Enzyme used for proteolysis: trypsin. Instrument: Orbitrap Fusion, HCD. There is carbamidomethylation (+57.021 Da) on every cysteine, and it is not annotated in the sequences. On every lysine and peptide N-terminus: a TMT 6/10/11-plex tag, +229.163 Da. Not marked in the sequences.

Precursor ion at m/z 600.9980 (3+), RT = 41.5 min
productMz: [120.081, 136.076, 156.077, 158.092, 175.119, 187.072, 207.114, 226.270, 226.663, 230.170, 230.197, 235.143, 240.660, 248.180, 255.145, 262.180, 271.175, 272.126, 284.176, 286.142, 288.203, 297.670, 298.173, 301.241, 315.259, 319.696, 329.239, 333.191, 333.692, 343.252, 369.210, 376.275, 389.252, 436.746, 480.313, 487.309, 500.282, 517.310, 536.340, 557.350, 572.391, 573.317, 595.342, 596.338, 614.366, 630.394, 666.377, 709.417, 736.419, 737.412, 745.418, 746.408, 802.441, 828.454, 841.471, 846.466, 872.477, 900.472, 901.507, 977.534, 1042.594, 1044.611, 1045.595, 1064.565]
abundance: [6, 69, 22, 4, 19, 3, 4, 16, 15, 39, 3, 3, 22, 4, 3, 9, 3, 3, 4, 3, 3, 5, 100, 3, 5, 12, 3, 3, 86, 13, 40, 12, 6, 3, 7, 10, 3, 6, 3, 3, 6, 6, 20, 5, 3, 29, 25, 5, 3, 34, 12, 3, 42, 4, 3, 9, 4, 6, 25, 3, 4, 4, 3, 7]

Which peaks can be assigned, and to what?
136.076 Y immonium, 158.092 y1-NH3, 175.119 y1, 187.072 internal-DA, 230.170 whole tag, 240.660 b2^2, 271.175 y2-NH3, 272.126 internal-VGD, 286.142 internal-GDL, 288.203 y2, 298.173 b3^2, 315.259 a1, 333.692 b4^2, 343.252 b1, 369.210 b5^2, 389.252 y3, 480.313 b2, 500.282 b7^2, 517.310 y4, 595.342 b3, 630.394 y5, 666.377 b4, 709.417 a5, 737.412 b5, 745.418 y6, 802.441 y7, 872.477 a6, 900.472 b6, 901.507 y8, 1064.565 y9

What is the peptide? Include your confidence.
LHDAAYVGDLQTLR (confidence 99%)

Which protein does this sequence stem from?
Ankyrin repeat and SOCS box protein 1 (ASB1, Q9Y576), residues 41 to 54.

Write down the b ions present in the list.
b1, b2, b3, b4, b5, b6 and b7.